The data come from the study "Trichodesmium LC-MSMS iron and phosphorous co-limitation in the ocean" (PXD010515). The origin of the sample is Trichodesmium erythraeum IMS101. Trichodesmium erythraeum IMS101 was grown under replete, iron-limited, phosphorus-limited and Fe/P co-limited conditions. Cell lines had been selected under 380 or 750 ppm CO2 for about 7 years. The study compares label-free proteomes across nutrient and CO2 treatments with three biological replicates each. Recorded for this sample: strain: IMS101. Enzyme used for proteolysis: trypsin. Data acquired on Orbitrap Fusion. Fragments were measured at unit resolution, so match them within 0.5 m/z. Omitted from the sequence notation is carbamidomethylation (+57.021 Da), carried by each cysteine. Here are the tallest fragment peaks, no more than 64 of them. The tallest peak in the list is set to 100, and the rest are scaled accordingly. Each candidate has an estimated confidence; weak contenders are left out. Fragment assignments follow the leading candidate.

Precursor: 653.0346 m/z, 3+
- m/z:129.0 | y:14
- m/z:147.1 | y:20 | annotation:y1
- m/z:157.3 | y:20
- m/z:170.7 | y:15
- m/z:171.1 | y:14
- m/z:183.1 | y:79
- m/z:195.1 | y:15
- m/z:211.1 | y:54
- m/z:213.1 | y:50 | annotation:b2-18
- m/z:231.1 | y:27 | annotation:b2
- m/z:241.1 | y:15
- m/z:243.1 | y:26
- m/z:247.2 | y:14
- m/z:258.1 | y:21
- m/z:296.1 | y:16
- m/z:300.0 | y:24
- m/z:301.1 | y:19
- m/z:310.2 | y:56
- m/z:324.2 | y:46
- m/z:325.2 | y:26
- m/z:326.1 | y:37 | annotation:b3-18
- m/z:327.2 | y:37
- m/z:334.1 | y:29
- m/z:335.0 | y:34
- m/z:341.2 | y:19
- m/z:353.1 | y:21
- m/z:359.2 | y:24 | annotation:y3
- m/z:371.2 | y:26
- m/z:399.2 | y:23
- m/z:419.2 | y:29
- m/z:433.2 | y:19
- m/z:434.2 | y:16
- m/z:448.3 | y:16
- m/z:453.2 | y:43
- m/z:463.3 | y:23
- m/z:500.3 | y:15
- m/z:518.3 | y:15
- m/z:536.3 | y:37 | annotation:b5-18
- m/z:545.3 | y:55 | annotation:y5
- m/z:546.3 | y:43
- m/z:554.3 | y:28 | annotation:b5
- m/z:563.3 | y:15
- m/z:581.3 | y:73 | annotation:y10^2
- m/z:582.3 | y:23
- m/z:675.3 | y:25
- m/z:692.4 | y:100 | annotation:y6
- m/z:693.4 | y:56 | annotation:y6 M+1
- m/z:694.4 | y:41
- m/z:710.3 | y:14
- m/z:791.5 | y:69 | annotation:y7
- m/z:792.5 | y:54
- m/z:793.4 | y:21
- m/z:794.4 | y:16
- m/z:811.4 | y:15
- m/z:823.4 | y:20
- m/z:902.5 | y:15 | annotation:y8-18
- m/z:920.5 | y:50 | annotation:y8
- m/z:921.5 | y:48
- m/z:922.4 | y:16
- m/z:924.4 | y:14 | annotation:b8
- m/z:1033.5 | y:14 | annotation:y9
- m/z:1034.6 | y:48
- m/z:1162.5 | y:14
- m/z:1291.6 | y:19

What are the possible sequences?
ETIPIIEQLEVFADLVK
How sure: 99%

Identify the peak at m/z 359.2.
The identity of the m/z 359.2 peak is y3: the last 3 residues (LVK), charge 1+.

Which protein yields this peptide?
Protein tas (Tery_3126, Q10ZR6), residues 155 to 171.

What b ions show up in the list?
b2, b5 and b8.